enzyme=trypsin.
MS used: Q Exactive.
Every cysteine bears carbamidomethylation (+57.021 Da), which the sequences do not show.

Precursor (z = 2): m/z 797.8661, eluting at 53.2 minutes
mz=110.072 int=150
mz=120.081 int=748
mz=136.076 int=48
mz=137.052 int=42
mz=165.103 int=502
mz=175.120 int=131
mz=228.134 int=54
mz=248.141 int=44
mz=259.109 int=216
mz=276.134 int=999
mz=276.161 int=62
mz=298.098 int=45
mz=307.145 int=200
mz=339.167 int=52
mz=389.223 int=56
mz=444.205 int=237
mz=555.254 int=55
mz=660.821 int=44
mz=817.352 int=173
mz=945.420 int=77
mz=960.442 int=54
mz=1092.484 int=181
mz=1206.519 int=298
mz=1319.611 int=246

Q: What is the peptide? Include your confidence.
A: FQINFQNCVHCK
Est. probability: 0.99

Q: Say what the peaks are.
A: 307.145 y2, 444.205 y3, 817.352 y6, 945.420 y7, 1092.484 y8, 1206.519 y9, 1319.611 y10, 276.134 b2, 389.223 b3, 259.109 b2-NH3, 248.141 a2, 228.134 internal IN, 298.098 internal HC, 110.072 imm. H, 120.081 imm. F

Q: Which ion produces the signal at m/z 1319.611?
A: The annotation at m/z 1319.611 is y10, which stands for the last 10 residues (INFQNCVHCK), charge 1+.

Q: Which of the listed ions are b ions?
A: b2 and b3.